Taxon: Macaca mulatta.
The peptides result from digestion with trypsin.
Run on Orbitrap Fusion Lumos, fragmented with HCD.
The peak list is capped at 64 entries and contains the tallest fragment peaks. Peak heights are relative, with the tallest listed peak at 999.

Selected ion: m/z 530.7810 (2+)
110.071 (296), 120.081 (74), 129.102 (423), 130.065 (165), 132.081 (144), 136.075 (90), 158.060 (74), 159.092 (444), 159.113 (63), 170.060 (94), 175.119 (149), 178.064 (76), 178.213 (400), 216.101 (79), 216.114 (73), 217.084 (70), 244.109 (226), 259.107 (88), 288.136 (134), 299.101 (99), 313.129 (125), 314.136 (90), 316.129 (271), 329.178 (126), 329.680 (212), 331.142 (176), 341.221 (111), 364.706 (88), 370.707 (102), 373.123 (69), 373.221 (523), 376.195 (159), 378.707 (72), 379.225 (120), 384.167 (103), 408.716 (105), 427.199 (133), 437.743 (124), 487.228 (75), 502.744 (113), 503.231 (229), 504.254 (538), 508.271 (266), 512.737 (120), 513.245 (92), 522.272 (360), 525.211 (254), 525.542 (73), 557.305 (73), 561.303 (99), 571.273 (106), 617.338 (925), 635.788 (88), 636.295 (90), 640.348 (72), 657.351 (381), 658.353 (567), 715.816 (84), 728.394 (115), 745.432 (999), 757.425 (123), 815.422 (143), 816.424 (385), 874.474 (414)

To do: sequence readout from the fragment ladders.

The precursor at m/z 530.7810 with charge 2+ has a neutral mass of 1059.547 Da.

With water plus a proton (19.018) as the starting point, the y ladder from the C-terminus reads:
y1 175.119: +156.101 = R
y3 376.195: +201.076 = possibly N + S
y4 504.254: +128.059 = Q
y5 617.338: +113.084 = L/I
y6 745.432: +128.094 = K
y7 874.474: +129.042 = E
MH+ exceeds the last y ion by 186.08, corresponding to W

b series, N-terminal end first, starting from the mass of a proton (1.007):
b2 316.129: +315.122 = possibly E + W
b4 557.305: +241.176 = possibly K + L/I

The steps fix WEKLQ<201.076>R, where a mass stands for residues that they leave open. Any L could be I.

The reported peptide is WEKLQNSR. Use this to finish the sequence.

The gap of 201.076 is NS, calculated 201.075.
Peptide mass: 1059.546 Da (calculated).

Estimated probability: 99%
Matched peaks:
* 745.432 = y6
* 617.338 = y5
* 504.254 = y4
* 373.221 = y6 2+
* 159.092 = W immonium
* 874.474 = y7
* 522.272 = prec-NH3 2+
* 316.129 = b2
* 376.195 = y3
* 175.119 = y1
* 288.136 = a2
* 427.199 = b3-NH3
* 437.743 = y7 2+
* 364.706 = y6-NH3 2+
* 487.228 = y4-NH3
* 557.305 = b4